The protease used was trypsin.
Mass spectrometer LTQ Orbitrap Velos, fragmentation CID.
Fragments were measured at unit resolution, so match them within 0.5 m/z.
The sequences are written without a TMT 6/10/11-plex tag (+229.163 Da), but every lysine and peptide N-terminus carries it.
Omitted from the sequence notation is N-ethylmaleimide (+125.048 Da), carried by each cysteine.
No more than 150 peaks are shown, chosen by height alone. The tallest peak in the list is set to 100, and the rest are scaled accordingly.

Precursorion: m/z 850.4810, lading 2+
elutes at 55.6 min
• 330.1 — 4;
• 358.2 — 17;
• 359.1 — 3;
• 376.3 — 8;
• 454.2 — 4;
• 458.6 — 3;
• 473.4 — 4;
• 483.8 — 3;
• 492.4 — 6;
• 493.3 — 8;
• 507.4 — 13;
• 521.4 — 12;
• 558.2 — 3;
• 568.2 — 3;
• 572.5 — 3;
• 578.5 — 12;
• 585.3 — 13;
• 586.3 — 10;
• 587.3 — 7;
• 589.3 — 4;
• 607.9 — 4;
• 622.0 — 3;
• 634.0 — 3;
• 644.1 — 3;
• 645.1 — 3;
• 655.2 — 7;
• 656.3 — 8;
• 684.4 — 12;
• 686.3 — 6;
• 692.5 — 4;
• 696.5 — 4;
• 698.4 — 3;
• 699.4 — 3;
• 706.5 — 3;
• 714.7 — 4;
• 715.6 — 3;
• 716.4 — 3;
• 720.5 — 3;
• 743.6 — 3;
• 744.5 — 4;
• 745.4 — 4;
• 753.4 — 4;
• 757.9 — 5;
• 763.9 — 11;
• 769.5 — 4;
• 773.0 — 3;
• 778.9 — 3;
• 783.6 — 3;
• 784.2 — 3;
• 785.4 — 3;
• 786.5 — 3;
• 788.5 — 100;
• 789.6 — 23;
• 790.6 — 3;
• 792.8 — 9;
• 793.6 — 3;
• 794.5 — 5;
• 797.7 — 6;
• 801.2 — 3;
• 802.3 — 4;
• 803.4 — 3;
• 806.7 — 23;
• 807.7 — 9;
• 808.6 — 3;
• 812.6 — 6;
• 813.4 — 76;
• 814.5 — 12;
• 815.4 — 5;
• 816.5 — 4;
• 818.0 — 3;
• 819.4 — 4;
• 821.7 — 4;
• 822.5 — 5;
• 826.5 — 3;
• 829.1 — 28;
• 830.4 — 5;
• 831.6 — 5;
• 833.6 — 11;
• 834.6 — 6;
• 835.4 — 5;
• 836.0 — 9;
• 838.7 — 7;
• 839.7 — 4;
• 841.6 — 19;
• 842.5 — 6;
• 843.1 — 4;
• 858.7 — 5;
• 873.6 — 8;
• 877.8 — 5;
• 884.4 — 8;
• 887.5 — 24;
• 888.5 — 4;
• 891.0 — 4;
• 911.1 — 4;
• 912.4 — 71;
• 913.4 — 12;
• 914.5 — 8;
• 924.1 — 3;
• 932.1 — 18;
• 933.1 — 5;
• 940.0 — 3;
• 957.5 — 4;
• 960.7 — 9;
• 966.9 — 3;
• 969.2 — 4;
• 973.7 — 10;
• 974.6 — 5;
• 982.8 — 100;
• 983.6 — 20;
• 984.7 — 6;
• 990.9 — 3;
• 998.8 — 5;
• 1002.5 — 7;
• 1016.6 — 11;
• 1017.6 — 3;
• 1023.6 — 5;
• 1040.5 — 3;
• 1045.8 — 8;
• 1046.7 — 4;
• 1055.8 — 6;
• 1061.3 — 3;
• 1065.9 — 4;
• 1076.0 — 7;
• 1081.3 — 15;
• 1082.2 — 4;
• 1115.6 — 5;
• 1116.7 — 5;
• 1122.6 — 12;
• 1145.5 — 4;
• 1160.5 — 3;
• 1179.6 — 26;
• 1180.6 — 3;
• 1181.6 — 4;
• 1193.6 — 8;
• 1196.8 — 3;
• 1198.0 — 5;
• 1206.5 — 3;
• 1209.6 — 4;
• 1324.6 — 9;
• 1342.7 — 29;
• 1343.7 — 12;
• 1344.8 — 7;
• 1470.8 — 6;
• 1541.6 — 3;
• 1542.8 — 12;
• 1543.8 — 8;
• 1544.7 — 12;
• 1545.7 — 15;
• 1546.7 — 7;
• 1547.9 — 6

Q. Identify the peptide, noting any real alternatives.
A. QYYEVPIAMK
Chance of being right: 99%

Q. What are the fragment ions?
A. 788.5 y5, 813.4 b4, 912.4 b5, 1342.7 y9, 1179.6 y8, 887.5 y6, 789.6 y5 iso1, 841.6 p-H2O(2+), 358.2 b1, 507.4 y2, 578.5 y3, 684.4 b3, 913.4 b5 iso1, 1122.6 b7, 1343.7 y9 iso1, 521.4 b2, 814.5 b4 iso1, 1016.6 y7, 1324.6 b9, 493.3 a2, 1193.6 b8, 656.3 a3, 376.3 y1, 888.5 y6 iso1, 330.1 a1, 785.4 a4, 359.1 b1 iso1, 1017.6 y7 iso1, 1180.6 y8 iso1